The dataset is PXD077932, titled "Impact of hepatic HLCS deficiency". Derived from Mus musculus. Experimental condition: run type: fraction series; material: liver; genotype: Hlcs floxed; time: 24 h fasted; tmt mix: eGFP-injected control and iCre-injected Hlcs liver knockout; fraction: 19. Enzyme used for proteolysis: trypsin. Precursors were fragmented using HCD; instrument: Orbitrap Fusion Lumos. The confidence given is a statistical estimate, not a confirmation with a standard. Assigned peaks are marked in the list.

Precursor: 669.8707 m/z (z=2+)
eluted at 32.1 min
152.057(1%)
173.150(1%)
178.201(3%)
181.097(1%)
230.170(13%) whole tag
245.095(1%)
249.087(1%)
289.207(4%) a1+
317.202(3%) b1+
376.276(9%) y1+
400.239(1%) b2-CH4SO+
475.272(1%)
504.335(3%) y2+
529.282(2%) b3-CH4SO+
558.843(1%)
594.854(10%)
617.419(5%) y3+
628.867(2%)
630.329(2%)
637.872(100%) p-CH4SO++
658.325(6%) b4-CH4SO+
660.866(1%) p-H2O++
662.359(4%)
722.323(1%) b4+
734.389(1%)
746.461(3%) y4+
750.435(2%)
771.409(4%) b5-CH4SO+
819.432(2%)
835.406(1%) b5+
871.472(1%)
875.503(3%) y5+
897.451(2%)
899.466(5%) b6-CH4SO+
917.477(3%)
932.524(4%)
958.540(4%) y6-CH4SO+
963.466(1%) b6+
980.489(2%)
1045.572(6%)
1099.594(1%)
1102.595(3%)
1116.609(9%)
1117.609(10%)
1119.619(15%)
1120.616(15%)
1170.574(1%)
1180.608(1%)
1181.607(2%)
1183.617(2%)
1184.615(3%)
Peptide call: [TMT6plex]-SM[Oxidation]EELQK[TMT6plex] - very likely, 90%
Calculated monoisotopic mass: 1337.7266 Da
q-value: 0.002
Species: Mus musculus